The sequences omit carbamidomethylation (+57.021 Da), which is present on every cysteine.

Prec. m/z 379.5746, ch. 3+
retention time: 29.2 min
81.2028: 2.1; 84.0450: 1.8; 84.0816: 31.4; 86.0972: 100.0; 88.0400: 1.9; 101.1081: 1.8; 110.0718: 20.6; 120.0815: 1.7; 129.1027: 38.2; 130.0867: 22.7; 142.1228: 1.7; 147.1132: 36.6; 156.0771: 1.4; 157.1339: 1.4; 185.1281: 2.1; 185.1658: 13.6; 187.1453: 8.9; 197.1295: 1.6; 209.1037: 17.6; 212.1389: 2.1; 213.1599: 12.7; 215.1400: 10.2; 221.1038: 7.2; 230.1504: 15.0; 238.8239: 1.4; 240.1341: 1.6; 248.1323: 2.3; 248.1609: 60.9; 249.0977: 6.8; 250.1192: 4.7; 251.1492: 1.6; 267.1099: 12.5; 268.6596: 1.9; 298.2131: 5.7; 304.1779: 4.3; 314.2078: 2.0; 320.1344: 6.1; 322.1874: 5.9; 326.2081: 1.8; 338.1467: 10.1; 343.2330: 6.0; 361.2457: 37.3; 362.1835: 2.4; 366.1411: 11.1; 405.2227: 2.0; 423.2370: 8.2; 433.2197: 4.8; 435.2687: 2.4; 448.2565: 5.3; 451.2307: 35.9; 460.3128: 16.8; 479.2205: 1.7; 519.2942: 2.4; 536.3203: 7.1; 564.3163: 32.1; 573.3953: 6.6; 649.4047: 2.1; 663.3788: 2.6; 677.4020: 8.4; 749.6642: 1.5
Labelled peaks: immonium E-H2O 84.0450, immonium K-NH3 84.0816, immonium L/I 86.0972, immonium K 101.1081, immonium H 110.0718, y1-H2O 129.1027, y1-NH3 130.0867, y1 147.1132, internal AL-CO 157.1339, internal AL 185.1281, internal LV-CO 185.1658, internal HA 209.1037, internal LV 213.1599, a2 215.1400, y2-H2O 230.1504, y2 248.1609, internal EH-H2O 249.0977, internal EH 267.1099, internal ALL 298.2131, internal VLT 314.2078, internal EHA-H2O 320.1344, internal HAL 322.1874, internal EHA 338.1467, y3-H2O 343.2330, y3 361.2457, b3-H2O 362.1835, a4 423.2370, b4-H2O 433.2197, b4 451.2307, y4 460.3128, a5 536.3203, b5 564.3163, y5 573.3953, a6 649.4047, b6 677.4020
Sequence: LEHALLVLTK [99%]
Modified residues: none
Formula: C53H93N13O14
Mass error: +4.8 ppm
Intensity explained: 89%
Cleavages seen: 6 of 9
Protein: Cyclic di-AMP receptor B (darB, O31698)
Protein positions: 33-42
Measured neutral mass: 1135.702 Da
Residues whose order the peaks leave open: L1-A4

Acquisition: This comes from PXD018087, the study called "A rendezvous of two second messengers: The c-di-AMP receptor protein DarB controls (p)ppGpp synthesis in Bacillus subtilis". The sample was taken from Bacillus subtilis subsp. subtilis str. 168. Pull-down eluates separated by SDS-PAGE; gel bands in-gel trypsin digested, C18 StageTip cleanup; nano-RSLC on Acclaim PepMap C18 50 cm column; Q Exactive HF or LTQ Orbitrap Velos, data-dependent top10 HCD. The peptides come from proteins digested with trypsin. Fragmentation: HCD.